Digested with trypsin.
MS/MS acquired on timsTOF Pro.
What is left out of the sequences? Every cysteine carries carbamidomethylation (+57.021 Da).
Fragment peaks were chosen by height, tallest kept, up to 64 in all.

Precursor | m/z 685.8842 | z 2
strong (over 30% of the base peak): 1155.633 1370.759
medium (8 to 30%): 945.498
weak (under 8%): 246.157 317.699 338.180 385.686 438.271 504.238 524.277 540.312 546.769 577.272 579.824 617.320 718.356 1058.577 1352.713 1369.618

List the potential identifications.
SKPLGGLTLEEAR [very high, 99%]

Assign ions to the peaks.
246.16 = y2 | 438.27 = PLGGL internal | 504.24 = y4 | 540.31 = b6 | 617.32 = y5 | 945.50 = y9 | 1058.58 = y10 | 1155.63 = y11 | 1370.76 = prec

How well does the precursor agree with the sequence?
The expected m/z is 685.8855, making the error -2.0 ppm.

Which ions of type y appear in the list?
y2, y4, y5, y9, y10 and y11.

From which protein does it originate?
TraB/GumN family protein (Amuc_1419, B2UKW9), residues 123 to 135.

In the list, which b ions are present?
b6.